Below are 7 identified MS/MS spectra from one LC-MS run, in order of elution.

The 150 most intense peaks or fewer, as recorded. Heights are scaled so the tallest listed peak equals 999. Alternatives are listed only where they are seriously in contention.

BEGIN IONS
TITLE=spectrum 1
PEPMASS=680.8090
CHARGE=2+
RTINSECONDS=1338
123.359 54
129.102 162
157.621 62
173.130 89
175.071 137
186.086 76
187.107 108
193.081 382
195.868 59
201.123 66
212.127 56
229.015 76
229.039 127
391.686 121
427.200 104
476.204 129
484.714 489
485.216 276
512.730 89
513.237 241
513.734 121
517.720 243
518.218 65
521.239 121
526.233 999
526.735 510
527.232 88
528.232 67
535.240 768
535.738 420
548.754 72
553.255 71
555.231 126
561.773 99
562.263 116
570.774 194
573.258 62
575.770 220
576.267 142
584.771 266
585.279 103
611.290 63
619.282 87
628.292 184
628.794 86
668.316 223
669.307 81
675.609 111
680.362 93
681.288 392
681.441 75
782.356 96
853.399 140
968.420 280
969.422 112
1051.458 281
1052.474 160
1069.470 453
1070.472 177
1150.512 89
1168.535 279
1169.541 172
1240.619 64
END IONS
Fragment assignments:
173.130 → internal TV-28
175.071 → y2-18
186.086 → internal NA
187.107 → internal VS
193.081 → y2
201.123 → internal TV
391.686 → b6^2
427.200 → b7^2
476.204 → b8-17^2
484.714 → b8^2
485.216 → b8^2 13C
526.233 → b9-18^2
526.735 → b9-18^2 13C
527.232 → b9-18^2 13C2
535.240 → b9^2
535.738 → b9^2 13C
555.231 → b4
575.770 → b10-18^2
576.267 → b10-18^2 13C
584.771 → b10^2
619.282 → b11-18^2
628.292 → b11^2
628.794 → b11^2 13C
668.316 → b5
782.356 → b6
853.399 → b7
968.420 → b8
969.422 → b8 13C
1051.458 → b9-18
1069.470 → b9
1070.472 → b9 13C
1150.512 → b10-18
1168.535 → b10
1169.541 → b10 13C
Putative peptide: KEC[Carbamidomethyl]HLNADTVSS, 99%
Mass error: -4.0 ppm
Explained intensity: 71%
Precursor neutral mass: 1359.603 Da

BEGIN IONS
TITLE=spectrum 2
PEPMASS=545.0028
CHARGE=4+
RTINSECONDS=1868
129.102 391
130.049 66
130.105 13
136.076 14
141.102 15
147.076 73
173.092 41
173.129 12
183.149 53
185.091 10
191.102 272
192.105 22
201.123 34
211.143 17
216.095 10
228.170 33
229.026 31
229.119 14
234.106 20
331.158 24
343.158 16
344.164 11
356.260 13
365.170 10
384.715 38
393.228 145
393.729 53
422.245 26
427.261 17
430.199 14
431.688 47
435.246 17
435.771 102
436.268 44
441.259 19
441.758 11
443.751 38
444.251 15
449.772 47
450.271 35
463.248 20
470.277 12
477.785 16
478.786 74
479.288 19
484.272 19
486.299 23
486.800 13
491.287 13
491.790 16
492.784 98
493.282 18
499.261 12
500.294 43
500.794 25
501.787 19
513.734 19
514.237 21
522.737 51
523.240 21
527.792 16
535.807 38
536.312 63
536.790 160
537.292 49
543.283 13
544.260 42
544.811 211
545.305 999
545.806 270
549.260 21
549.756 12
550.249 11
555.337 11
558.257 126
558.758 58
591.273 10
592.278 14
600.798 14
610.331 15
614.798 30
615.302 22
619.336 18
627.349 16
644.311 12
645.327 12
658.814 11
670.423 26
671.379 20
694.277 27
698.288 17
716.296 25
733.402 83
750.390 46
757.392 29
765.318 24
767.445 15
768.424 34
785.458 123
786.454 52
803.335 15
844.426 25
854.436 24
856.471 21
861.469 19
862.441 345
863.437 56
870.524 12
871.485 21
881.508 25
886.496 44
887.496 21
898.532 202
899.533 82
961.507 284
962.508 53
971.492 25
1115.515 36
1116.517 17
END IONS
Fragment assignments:
130.049 → y1-17
136.076 → immonium Y
147.076 → y1
216.095 → y2-18
234.106 → y2
331.158 → b3
431.688 → y8^2
513.734 → b10-18^2
514.237 → b10-18^2 13C
522.737 → b10^2
523.240 → b10^2 13C
558.257 → b11^2
558.758 → b11^2 13C
591.273 → b5
614.798 → b12^2
615.302 → b12^2 13C
694.277 → y6
765.318 → y7
1115.515 → b11
1116.517 → b11 13C
Putative peptide: KSDPYHATSGALSPAKDC[Carbamidomethyl]GSQ, 90%
Mass error: -1.6 ppm
Explained intensity: 11%
Precursor neutral mass: 2175.982 Da

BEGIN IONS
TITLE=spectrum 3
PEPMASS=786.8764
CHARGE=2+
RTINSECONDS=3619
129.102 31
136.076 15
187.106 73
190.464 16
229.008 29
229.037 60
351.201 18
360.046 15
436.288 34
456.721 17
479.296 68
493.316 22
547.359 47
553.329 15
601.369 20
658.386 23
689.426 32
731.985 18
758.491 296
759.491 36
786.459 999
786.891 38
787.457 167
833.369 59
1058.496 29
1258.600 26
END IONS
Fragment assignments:
187.106 → y2
833.369 → b8
1058.496 → b10
1258.600 → b12
Putative peptide: KMADC[Carbamidomethyl]GGLPQISQPA, 90%
Mass error: -3.4 ppm
Explained intensity: 8%
Precursor neutral mass: 1571.738 Da

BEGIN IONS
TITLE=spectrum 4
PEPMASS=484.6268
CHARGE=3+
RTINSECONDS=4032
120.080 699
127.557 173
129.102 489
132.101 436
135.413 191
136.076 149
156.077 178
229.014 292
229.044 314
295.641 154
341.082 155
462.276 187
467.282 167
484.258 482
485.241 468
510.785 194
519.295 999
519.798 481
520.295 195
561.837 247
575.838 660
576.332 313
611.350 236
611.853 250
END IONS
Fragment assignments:
132.101 → y1
462.276 → b9^2
510.785 → b10-17^2
519.295 → b10^2
519.798 → b10^2 13C
520.295 → b10^2 13C2
575.838 → b11^2
611.350 → b12^2
611.853 → b12^2 13C
Putative peptide: KGSALRNPVNLAVL, 90%
Mass error: -2.4 ppm
Explained intensity: 45%
Precursor neutral mass: 1450.859 Da

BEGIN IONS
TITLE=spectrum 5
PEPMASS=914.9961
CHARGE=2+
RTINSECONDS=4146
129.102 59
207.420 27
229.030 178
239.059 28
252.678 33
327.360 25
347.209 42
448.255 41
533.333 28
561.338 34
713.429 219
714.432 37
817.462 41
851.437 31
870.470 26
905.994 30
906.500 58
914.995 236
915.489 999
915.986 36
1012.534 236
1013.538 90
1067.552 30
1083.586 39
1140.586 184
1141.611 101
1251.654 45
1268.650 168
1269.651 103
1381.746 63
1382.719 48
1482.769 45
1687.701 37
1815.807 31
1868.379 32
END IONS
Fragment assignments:
347.209 → b3
448.255 → b4
561.338 → b5
713.429 → y7
714.432 → y7 13C
817.462 → b8
870.470 → b17^2
905.994 → precursor-18^2
906.500 → precursor-17^2
914.995 → precursor^2
1012.534 → y10
1013.538 → y10 13C
1083.586 → y11
1140.586 → y12
1251.654 → y13-17
1268.650 → y13
1269.651 → y13 13C
1381.746 → y14
1482.769 → y15
Putative peptide: KAFTIQGAPSDSGPLRIA, 90%
Mass error: -3.6 ppm
Explained intensity: 50%
Precursor neutral mass: 1827.978 Da

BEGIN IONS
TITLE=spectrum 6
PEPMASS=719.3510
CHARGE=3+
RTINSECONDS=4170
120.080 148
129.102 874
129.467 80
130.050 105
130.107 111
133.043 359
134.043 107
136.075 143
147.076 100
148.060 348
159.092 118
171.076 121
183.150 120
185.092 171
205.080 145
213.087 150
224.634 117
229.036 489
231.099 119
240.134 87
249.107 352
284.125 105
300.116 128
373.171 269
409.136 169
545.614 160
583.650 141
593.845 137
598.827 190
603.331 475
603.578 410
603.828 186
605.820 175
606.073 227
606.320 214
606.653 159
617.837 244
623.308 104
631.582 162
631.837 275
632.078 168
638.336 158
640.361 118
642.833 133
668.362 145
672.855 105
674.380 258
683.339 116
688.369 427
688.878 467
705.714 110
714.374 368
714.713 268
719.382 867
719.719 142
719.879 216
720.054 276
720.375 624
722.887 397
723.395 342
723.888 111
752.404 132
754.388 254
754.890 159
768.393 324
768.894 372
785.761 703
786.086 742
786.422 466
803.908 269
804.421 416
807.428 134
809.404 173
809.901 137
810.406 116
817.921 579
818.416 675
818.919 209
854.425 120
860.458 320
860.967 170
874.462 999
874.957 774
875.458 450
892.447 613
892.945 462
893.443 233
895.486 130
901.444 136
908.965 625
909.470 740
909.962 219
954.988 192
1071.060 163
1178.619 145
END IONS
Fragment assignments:
120.080 → immonium F
130.050 → y1-18
133.043 → immonium C(cam)
136.075 → immonium Y
148.060 → y1
231.099 → y2-18
240.134 → b2-18
249.107 → y2
373.171 → b3
409.136 → y3
683.339 → b11^2
768.393 → b13^2
768.894 → b13^2 13C
809.404 → b14-17^2
809.901 → b14-17^2 13C
810.406 → b14-17^2 13C2
817.921 → b14^2
818.416 → b14^2 13C
818.919 → b14^2 13C2
874.462 → b15^2
874.957 → b15^2 13C
875.458 → b15^2 13C2
892.447 → y15^2
892.945 → y15^2 13C
893.443 → y15^2 13C2
Putative peptide: KEDPRSFYERGVAVLC[Carbamidomethyl]TE, 90%
Mass error: -2.6 ppm
Explained intensity: 31%
Precursor neutral mass: 2155.031 Da

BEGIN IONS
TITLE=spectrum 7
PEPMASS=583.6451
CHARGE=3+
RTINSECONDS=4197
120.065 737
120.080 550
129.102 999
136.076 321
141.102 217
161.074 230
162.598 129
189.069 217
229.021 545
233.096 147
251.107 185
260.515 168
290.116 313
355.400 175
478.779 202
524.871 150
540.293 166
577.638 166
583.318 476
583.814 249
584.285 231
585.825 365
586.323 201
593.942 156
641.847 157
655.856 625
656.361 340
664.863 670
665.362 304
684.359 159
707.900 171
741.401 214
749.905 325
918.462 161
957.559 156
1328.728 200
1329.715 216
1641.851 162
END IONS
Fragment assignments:
120.065 → y1
120.080 → b2-18^2
161.074 → internal GM-28
189.069 → internal GM
233.096 → y2-18
251.107 → y2
290.116 → y3-18
478.779 → b8^2
577.638 → precursor-18^3
585.825 → b10^2
586.323 → b10^2 13C
655.856 → b12-18^2
656.361 → b12-18^2 13C
664.863 → b12^2
665.362 → b12^2 13C
741.401 → b14-17^2
749.905 → b14^2
1328.728 → b12
Putative peptide: KQDRTLTIVDTGIGMT, 90%
Mass error: -0.2 ppm
Explained intensity: 54%
Precursor neutral mass: 1747.913 Da

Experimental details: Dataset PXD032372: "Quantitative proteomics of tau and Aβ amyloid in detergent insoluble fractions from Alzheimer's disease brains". This one is from Homo sapiens. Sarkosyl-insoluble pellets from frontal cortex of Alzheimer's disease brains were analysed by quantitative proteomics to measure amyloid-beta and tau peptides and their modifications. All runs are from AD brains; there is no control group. Peptides were produced with Lys-N as the protease. Instrument used: Orbitrap Eclipse. Fragmentation used: HCD.